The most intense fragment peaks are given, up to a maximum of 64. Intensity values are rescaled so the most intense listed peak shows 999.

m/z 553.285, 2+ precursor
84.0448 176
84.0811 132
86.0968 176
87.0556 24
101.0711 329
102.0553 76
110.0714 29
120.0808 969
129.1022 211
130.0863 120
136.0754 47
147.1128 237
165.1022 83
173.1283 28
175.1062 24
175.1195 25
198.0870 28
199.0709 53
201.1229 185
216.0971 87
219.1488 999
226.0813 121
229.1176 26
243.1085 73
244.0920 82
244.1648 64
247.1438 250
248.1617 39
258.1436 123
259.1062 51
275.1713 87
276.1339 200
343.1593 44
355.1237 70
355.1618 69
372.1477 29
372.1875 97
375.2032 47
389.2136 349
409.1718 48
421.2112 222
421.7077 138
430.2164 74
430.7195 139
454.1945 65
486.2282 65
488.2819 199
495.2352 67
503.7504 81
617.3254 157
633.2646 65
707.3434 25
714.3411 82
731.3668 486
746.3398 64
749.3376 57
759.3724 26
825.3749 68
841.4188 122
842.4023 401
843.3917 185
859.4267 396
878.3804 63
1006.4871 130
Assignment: VFQNEVNQK 99%
Modified residues: none
Formula: C48H76N14O16
Calculated monoisotopic mass: 1104.5564 Da
Explained intensity: 82%
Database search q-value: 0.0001
Species: Nezara viridula
Observed mass: 1104.555 Da
Residues the ladder does not order: none
Matched peaks: 84.0448 imm. E-18; 84.0811 imm. K-17; 87.0556 imm. N; 101.0711 imm. Q; 102.0553 imm. E; 120.0808 imm. F; 129.1022 y1-18; 130.0863 y1-17; 147.1128 y1; 201.1229 internal-EV-28; 216.0971 internal-NE-28; 219.1488 a2; 226.0813 internal-NE-18; 229.1176 internal-EV; 243.1085 internal-QN; 244.0920 internal-NE; 247.1438 b2; 258.1436 y2-17; 275.1713 y2; 276.1339 internal-FQ; 343.1593 internal-NEV; 372.1477 internal-QNE; 372.1875 y3-17; 375.2032 b3; 389.2136 y3; 421.2112 y7-18^2+; 421.7077 y7-17^2+; 430.2164 y7^2+; 488.2819 y4; 495.2352 y8-17^2+; 503.7504 y8^2+; 617.3254 y5; 714.3411 y6-17; 731.3668 y6; 841.4188 y7-18; 842.4023 y7-17; 859.4267 y7; 1006.4871 y8

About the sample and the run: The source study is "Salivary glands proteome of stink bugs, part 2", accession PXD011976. Source organism: Nezara viridula. Sample conditions: material: salivary glands; sex and stage: mature female; extract: soluble protein extract, trypsin digest. Protease for the digest: trypsin. Instrument used: Q Exactive Plus.